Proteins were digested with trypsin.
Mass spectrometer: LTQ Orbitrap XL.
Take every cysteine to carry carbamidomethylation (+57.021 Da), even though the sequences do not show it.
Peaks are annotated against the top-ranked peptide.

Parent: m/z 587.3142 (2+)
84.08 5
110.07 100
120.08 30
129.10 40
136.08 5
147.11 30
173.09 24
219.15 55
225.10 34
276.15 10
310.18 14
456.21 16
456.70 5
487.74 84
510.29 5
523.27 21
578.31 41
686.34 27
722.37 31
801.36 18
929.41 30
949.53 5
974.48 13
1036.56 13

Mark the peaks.
y1+ +K = 147.11, y2+ +Y = 310.18, y4+ +SL = 510.29, y6+ +PD = 722.37, y8+ +KV = 949.53, y9+ +S = 1036.56, b2+ +HS = 225.10, y1-H2O+ = 129.10, precursor-H2O++ = 578.31, immonium K-NH3 = 84.08, immonium H = 110.07, immonium Y = 136.08

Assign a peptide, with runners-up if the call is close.
HSKVPDSLYK (confidence 0.99)

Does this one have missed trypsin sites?
1, located after K3.

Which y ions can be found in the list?
y1, y2, y4, y6, y8 and y9.